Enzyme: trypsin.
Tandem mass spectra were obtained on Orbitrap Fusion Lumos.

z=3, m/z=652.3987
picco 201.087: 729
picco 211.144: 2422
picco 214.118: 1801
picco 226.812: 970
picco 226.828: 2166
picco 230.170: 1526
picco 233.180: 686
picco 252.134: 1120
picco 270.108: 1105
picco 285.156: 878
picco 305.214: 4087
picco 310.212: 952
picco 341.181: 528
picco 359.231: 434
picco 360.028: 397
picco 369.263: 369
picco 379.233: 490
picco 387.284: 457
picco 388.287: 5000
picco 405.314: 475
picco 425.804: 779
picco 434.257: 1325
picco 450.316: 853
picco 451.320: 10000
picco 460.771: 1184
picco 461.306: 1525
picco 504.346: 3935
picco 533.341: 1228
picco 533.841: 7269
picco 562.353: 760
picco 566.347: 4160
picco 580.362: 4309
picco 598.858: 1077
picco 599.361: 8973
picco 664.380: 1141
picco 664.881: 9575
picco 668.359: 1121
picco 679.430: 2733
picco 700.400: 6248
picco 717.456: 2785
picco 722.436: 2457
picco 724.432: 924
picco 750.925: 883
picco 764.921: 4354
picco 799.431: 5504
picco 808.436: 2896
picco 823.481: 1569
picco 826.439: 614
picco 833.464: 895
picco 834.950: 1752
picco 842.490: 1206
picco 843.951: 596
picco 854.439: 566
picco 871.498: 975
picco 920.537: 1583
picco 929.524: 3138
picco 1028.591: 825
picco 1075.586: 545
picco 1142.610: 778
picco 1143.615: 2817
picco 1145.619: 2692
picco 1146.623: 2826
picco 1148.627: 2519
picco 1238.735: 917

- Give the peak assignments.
  y1: 451.320
y2: 566.347
y3: 679.430
y4: 842.490
y5: 929.524
y6: 1028.591
y8: 1238.735
b2: 214.118
b3: 285.156
b4: 717.456
b4(2+): 359.231
int(PLV): 310.212
tag ion: 305.214

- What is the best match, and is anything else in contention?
  NVAK[TMTpro]PLVSYIDK[TMTpro]
Assignment confidence: 99%

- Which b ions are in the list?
  b2, b3 and b4.

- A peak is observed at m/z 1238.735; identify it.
  m/z 1238.735 = y8; the last 8 residues (PLVSYIDK), charge 1+.